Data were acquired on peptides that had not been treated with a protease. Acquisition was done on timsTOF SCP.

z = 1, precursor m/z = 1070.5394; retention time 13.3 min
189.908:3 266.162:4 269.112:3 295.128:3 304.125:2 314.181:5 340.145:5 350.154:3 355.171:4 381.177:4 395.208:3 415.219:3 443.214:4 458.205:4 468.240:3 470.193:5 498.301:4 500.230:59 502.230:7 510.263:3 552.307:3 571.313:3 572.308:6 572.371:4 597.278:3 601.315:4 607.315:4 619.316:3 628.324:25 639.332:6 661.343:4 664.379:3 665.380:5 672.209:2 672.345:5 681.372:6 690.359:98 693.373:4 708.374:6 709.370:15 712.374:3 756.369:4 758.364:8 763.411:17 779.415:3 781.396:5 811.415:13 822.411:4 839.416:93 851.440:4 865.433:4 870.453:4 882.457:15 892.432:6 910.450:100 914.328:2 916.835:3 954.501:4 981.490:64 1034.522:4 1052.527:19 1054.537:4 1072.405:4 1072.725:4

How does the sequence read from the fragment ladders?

The precursor ion at m/z 1070.5394 carries charge 1+, so its neutral mass is 1069.532 Da.

y ladder as read from the C-terminus, with water plus a proton (19.018) as the base:
y 500.230: +481.212 = unidentified residues
y 628.324: +128.094 = K
y 870.453: +242.129 = a mass that would fit E + L/I, or K + N
From the end of the y ladder to the whole peptide (MH+): 200.09 = a mass that would fit A + E

b ions read from the N-terminal end; the starting point is a proton (1.007):
b 443.214: +442.207 = unidentified residues
b 571.313: +128.099 = K
b 708.374: +137.061 = H
b 839.416: +131.042 = M
b 910.450: +71.034 = A
b 981.490: +71.040 = A
The gap from the last b ion to the whole peptide (MH+, less water) is 71.04, which corresponds to A

What the steps support is <200.09><242.129>KHMAAA; they leave the rest open.

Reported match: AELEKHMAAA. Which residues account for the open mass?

200.09 = AE (calculated 200.080)
242.129 = LE (calculated 242.127)
The peptide's calculated mass is 1069.523 Da.

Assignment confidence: 99%
Peak labels: 266.162 is internal KH, 269.112 is internal HM, 340.145 is internal HMA, 395.208 is internal EKH, 415.219 is a4, 443.214 is b4, 468.240 is internal KHMA, 500.230 is y5, 571.313 is b5, 628.324 is y6, 690.359 is b6-H2O, 708.374 is b6, 811.415 is a7, 839.416 is b7, 870.453 is y8, 882.457 is a8, 892.432 is b8-H2O, 910.450 is b8, 981.490 is b9, 1052.527 is precursor-H2O